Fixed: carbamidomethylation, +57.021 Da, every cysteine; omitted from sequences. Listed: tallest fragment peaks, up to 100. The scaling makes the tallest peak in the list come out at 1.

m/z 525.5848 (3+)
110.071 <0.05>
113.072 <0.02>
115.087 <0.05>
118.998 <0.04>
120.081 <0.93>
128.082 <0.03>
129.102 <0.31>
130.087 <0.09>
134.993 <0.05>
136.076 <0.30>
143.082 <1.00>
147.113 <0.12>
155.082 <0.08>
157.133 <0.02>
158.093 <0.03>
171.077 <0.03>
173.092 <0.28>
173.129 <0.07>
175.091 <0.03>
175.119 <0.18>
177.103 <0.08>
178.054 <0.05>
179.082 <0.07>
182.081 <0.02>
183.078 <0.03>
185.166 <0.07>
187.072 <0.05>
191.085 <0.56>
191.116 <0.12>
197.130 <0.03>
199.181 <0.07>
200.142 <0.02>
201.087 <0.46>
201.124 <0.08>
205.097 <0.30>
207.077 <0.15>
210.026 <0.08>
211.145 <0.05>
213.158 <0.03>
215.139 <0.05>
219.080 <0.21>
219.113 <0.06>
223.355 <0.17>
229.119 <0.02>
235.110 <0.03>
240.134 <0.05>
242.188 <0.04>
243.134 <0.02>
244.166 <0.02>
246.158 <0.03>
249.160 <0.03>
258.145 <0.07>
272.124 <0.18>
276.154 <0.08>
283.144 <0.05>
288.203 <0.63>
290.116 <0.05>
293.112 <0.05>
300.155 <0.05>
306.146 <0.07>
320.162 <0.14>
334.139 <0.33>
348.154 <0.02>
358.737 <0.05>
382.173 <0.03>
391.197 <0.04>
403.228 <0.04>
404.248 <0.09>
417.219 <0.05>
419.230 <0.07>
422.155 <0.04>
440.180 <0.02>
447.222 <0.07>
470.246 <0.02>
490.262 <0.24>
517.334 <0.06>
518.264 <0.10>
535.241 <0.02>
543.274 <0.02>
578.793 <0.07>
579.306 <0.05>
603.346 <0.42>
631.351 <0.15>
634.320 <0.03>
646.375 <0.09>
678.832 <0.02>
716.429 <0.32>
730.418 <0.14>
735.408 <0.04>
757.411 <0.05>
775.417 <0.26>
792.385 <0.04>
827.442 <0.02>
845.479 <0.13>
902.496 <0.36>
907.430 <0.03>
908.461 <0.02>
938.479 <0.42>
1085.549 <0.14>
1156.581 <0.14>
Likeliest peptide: SMAEAFYEELKEK 99%
Formula: C70H107N15O24S
Mass error: -0.5 ppm
Explained intensity: 36%
From protein: FACT complex subunit POB3 (POB3, Q04636)
Protein positions: 219-231
Order not fixed by the main ion series: S1-M2
Assignments: 147.113 -> y1, 276.154 -> y2, 404.248 -> y3, 517.334 -> y4, 646.375 -> y5, 775.417 -> y6, 938.479 -> y7, 1085.549 -> y8, 543.274 -> y8^2, 1156.581 -> y9, 578.793 -> y9^2, 678.832 -> y11^2, 219.080 -> b2, 290.116 -> b3, 129.102 -> y1-18, 130.087 -> y1-17, 258.145 -> y2-18, 757.411 -> y6-18, 634.320 -> y10-18^2, 191.085 -> a2, 272.124 -> AEA internal, 348.154 -> EAF internal, 382.173 -> AFY internal, 422.155 -> YEE internal, 440.180 -> FYE internal, 535.241 -> YEEL internal, 120.081 -> imm F, 136.076 -> imm Y

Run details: Organisms in this study: Chlamydomonas reinhardtii and Saccharomyces cerevisiae. Conditions of this sample: material: cell lysate; medium: full medium with 2% glucose; extract: GFP-Trap co-immunoprecipitation, on-bead tryptic digest. Proteins were digested with trypsin. Data were collected on Q Exactive HF. Multiply charged fragments may be listed at their singly charged m/z, since the data were charge-deconvoluted.